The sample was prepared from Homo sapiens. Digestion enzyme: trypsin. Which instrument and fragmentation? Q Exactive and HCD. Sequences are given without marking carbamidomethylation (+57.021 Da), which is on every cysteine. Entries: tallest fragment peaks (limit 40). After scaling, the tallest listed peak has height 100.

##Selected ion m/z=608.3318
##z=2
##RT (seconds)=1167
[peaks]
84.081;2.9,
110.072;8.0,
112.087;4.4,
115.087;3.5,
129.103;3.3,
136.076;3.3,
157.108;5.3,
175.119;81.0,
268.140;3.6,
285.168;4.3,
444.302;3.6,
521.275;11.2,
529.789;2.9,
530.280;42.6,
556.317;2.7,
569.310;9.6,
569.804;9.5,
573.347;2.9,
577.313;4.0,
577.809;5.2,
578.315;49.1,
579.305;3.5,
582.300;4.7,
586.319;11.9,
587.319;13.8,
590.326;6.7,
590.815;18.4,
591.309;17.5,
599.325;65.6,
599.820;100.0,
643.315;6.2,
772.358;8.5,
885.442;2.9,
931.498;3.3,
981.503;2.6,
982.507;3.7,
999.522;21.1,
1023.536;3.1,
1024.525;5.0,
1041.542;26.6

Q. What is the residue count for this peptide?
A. It contains 9 residues.

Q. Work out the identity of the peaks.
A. 175.119 y1 | 444.302 y3 | 573.347 y4 | 931.498 y7 | 285.168 b2 | 643.315 b5 | 772.358 b6 | 885.442 b7 | 1041.542 b8 | 521.275 b8^2+ | 157.108 y1-H2O | 556.317 y4-NH3 | 268.140 b2-NH3 | 1023.536 b8-H2O | 1024.525 b8-NH3 | 599.325 precursor-H2O^2+ | 599.820 precursor-NH3^2+ | 112.087 R-NH3 immonium

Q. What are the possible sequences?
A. QRTQEELRR - 0.95

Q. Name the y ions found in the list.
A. y1, y3, y4 and y7.

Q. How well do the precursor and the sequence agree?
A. Calculated m/z 608.3313 implies an error of +0.9 ppm.